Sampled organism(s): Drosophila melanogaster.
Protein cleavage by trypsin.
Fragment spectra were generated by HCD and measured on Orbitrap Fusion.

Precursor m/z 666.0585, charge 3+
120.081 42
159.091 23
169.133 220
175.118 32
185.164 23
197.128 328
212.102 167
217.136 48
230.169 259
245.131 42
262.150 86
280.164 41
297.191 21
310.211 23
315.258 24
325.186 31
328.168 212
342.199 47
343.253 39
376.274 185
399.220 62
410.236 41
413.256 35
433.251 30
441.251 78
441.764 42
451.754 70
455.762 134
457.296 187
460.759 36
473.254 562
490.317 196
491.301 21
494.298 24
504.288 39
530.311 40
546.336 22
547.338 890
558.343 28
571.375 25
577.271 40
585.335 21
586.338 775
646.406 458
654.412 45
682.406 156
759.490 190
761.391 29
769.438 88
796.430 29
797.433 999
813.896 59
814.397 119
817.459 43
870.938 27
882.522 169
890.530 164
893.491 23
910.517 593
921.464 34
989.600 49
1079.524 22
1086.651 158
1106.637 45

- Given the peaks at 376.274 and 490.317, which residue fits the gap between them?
  It works out to 114.043, which fits asparagine (N) (residue mass 114.043).

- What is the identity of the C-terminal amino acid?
  K = lysine.

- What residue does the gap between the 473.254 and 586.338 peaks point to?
  Observed difference: 113.084. Matching residue: leucine or isoleucine (L/I). Residue mass: 113.084.

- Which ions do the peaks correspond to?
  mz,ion
376.274,y1
490.317,y2
547.338,y3
646.406,y4
759.490,y5
890.530,y6
989.600,y7
1086.651,y8
473.254,b3
586.338,b4
797.433,b6
910.517,b7
1106.637,b9
530.311,y3-NH3
893.491,b7-NH3
558.343,a4
769.438,a6
882.522,a7
169.133,internal PV-CO
197.128,internal PV
212.102,internal PN
217.136,internal ML-CO
245.131,internal ML
310.211,internal IPV
325.186,internal IPN
328.168,internal PVM
441.251,internal IPVM
230.169,tag ion

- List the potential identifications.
  [+229.1629]-GADIPNIPVMLVGNK[+229.1629]
Confidence: secure
Other candidates: none in contention

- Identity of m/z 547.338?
  m/z 547.338 = y3; the last 3 residues (GNK), charge 1+.

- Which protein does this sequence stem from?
  RE46661p (Q29R39), residues 120 to 134; it is shared, with other genes numbering 1.

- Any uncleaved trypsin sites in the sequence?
  No.